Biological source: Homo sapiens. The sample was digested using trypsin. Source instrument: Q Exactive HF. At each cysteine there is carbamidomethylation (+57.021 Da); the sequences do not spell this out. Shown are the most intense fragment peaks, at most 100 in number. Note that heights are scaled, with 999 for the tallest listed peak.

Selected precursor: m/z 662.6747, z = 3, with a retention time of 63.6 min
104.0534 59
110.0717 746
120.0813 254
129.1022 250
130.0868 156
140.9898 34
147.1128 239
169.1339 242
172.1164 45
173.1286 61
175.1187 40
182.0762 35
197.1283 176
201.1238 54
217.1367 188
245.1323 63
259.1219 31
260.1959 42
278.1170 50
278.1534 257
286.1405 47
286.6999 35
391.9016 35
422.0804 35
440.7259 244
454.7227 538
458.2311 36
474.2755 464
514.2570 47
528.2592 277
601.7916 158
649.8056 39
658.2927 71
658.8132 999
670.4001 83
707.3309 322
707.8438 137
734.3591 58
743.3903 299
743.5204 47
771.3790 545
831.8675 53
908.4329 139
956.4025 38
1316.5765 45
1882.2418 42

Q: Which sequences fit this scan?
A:
- [Gln->pyro-Glu]-QDRFAGLHFFNPVPVMK 99%

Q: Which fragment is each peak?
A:
ion	m/z
M immonium	104.0534
H immonium	110.0717
F immonium	120.0813
y1-H2O	129.1022
y1-NH3	130.0868
y1	147.1128
internal PV-CO	169.1339
internal PV	197.1283
y2	278.1534
b8²⁺	454.7227
y4	474.2755
b9²⁺	528.2592
b10²⁺	601.7916
b11-H2O²⁺	649.8056
b6	658.2927
b11²⁺	658.8132
y6	670.4001
b7	771.3790
b8	908.4329

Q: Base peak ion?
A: The ion observed at m/z 658.8132 is b11²⁺. It represents the first 11 residues (QDRFAGLHFFN), charge 2+.